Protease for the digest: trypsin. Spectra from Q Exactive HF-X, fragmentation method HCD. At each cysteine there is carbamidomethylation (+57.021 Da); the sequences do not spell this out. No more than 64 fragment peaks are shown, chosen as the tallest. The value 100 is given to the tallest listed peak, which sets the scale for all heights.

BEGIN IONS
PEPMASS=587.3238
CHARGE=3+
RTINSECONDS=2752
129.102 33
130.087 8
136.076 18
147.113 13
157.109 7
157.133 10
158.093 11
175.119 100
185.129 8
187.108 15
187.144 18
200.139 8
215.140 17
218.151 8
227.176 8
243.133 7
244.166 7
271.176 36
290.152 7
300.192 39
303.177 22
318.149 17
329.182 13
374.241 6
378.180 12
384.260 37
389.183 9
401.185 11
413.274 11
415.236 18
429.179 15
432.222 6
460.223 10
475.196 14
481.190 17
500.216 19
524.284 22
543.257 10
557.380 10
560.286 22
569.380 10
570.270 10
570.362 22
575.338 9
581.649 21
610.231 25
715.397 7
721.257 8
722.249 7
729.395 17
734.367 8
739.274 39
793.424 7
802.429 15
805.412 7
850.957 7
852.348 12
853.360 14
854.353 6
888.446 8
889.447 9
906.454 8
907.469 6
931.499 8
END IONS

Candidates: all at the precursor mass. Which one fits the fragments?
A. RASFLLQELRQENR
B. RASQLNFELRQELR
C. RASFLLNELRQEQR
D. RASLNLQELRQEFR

C, that is, RASFLLNELRQEQR. Looking at matched b and y ions, we get 5 for A, 4 for B, 11 for C and 5 for D.

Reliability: confident, 99%
Fragment ions: y1-H2O at 157.109, b3++ at 158.093, y1 at 175.119, y2 at 303.177, int FLL at 374.241, y6++ at 415.236, y3 at 432.222, y4-NH3 at 543.257, y4 at 560.286, b5 at 575.338, precursor-NH3+++ at 581.649, b12++ at 729.395, b13++ at 793.424, y13++ at 802.429, b8 at 931.499